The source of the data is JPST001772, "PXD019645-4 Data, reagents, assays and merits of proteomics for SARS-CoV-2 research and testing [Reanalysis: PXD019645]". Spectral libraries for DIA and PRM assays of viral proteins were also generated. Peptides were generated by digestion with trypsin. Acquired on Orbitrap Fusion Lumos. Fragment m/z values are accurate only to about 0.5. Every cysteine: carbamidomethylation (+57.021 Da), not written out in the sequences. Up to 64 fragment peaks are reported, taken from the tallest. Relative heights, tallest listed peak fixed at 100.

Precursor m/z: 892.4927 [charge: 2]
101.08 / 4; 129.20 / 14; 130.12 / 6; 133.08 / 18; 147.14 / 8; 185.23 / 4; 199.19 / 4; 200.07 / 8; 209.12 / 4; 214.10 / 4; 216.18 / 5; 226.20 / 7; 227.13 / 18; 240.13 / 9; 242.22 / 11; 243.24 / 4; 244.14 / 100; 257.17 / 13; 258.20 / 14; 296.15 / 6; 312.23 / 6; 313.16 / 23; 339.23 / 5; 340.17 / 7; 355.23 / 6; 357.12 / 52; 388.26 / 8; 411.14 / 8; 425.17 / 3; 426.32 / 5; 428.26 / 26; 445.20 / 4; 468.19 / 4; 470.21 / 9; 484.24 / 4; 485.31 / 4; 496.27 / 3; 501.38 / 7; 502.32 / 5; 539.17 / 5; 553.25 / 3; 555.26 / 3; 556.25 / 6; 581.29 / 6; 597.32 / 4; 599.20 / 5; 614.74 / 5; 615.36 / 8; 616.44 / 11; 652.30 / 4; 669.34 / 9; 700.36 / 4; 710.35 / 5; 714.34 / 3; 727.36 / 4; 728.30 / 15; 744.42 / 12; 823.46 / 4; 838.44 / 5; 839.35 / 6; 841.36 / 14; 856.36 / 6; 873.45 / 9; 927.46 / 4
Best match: DQLAQLLEEKDLLQK (confidence 99%)
Chemical formula: C78H134N20O27
Calculated mass: 1782.9727 Da
Error: -1.1 ppm
Intensity explained: 59%
Backbone bonds with an ion: 11 of 14
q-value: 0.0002
Measured neutral mass: 1782.971 Da
Peak labels: 147.14 is y1 | 388.26 is y3 | 501.38 is y4 | 616.44 is y5 | 744.42 is y6 | 873.45 is y7 | 615.36 is y10++ | 244.14 is b2 | 357.12 is b3 | 428.26 is b4 | 556.25 is b5 | 669.34 is b6 | 129.20 is y1-H2O | 257.17 is y2-H2O | 258.20 is y2-NH3 | 484.24 is y4-NH3 | 727.36 is y6-NH3 | 226.20 is b2-H2O | 227.13 is b2-NH3 | 339.23 is b3-H2O | 340.17 is b3-NH3 | 411.14 is b4-NH3 | 539.17 is b5-NH3 | 652.30 is b6-NH3 | 216.18 is a2